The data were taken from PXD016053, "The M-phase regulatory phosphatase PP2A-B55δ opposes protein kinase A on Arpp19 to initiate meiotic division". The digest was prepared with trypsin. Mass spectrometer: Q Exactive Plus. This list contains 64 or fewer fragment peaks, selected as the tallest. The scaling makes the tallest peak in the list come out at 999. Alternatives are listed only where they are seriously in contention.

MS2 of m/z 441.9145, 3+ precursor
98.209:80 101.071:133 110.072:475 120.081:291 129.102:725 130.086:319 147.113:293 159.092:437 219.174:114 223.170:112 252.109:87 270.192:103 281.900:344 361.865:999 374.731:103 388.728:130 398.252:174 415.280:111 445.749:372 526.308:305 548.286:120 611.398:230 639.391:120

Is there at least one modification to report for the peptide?
No reportable modification.

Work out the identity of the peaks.
immonium Q 101.071
immonium H 110.072
y1-H2O 129.102
y1-NH3 130.086
y1 147.113
immonium W 159.092
int HN 252.109
b2 270.192
b6++ 388.728
b3 398.252
b7++ 445.749
b4 526.308
y4 548.286
a5 611.398
b5 639.391

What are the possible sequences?
1. RLQQLHNTWK, 99%

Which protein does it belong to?
Geranylgeranyl transferase type-1 subunit beta (XELAEV_18007995mg, A0A974E2Y0), residues 354 to 363 (other genes whose proteins hold it: 1).

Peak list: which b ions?
b2, b3, b4, b5, b6 and b7.